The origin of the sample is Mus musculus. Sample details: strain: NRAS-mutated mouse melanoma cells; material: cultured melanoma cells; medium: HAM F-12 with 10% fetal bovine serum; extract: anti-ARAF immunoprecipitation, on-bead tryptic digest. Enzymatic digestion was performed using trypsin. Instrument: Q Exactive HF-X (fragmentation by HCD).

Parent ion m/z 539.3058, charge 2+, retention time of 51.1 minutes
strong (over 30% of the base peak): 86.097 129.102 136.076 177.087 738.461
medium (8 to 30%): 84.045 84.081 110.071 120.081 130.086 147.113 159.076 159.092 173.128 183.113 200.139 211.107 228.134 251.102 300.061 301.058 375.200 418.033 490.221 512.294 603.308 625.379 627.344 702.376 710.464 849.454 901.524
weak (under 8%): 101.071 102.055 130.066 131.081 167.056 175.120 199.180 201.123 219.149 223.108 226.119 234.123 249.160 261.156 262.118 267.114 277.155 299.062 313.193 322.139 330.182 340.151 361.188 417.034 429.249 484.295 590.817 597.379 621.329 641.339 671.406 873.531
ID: NRQILLYSA
Confidence: 95%
Not ruled out: none
PTMs: none | Chemical formula: C48H80N14O14 | Precursor mass error: -0.7 ppm | Cleavages seen: 4 of 8 | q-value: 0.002 | Protein match: Probable ATP-dependent RNA helicase DDX6 (Ddx6, P54823) | Position in protein: 270-278 | Taxon: Mus musculus | Residues whose order the peaks leave open: N1-I4, S8-A9
Peak identities: 84.045 is Imm-Q-NH3; 86.097 is Imm-L/I; 101.071 is Imm-Q; 136.076 is Imm-Y; 159.076 is y2-H2O; 177.087 is y2; 223.108 is int YS-CO; 249.160 is int LY-CO; 251.102 is int YS; 277.155 is int LY; 313.193 is b5++; 322.139 is y3-H2O; 340.151 is y3; 484.295 is a4; 512.294 is b4; 597.379 is a5; 625.379 is b5; 710.464 is a6; 738.461 is b6; 873.531 is a7; 901.524 is b7